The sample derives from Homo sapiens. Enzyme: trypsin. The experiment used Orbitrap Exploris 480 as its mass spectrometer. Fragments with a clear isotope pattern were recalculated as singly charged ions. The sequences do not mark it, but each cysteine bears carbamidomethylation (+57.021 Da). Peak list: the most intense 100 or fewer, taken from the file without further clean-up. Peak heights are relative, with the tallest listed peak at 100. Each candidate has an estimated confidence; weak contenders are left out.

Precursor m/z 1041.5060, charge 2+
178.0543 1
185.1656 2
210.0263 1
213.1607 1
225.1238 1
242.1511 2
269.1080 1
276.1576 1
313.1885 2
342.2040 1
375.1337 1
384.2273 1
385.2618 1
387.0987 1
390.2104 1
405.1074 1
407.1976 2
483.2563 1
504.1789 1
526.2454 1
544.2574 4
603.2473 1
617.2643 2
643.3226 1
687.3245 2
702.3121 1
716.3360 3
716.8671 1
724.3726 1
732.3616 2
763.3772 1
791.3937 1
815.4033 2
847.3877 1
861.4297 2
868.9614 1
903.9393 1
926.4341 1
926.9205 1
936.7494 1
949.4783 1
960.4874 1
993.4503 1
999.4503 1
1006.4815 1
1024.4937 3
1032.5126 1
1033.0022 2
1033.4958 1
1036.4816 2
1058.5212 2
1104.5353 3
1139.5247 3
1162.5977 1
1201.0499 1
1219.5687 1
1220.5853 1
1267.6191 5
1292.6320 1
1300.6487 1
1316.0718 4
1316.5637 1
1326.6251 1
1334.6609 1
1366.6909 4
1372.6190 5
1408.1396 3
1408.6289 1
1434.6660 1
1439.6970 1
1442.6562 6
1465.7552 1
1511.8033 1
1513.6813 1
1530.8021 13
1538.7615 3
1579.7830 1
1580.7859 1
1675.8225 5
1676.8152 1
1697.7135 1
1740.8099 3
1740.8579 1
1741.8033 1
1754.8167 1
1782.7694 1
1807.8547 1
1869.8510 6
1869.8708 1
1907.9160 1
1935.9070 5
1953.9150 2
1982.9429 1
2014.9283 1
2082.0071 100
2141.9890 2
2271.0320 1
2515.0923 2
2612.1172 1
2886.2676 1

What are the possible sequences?
VIECDVVKDYAFVHMEK (confident)

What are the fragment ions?
parent+ 2082.0071, y15+ 1869.8510, b16+ 1935.9070, y10+ 1267.6191, b14+ 1675.8225, y11+ 1366.6909, y4+ 544.2574, y9+ 1139.5247, y14+ 1740.8099, b13+ 1538.7615, y8+ 1024.4937, b6+ 716.3360, b5+ 617.2643, y3+ 407.1976, parent-NH3++ 1033.0022, b9+ 1058.5212, b7+ 815.4033, a2+ 185.1656, y7+ 861.4297, y16+ 1982.9429, y13+ 1580.7859, y12+ 1465.7552, parent-H2O++ 1032.5126, y5+ 643.3226, parent-NH3++ isotope 1033.4958, b14+ isotope 1676.8152, b2+ 213.1607, b15++ 903.9393, b12+ 1439.6970, y12-H2O++ 724.3726, y15-H2O++ 926.4341, b11+ 1292.6320, y14+ isotope 1741.8033, a16+ 1907.9160, ECD internal 405.1074, b3+ 342.2040, y4-H2O+ 526.2454, y2+ 276.1576, y8-H2O+ 1006.4815, ECD-H2O internal 387.0987, CDV internal 375.1337, ECDV internal 504.1789, y15-NH3++ 926.9205

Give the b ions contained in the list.
b2, b3, b5, b6, b7, b9, b11, b12, b13, b14, b15 and b16.

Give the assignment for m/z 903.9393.
m/z 903.9393 is assigned as b15++, that is, the first 15 residues (VIECDVVKDYAFVHM), charge 2+.

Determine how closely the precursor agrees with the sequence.
Theoretical m/z = 1041.5054, thus error = +0.6 ppm.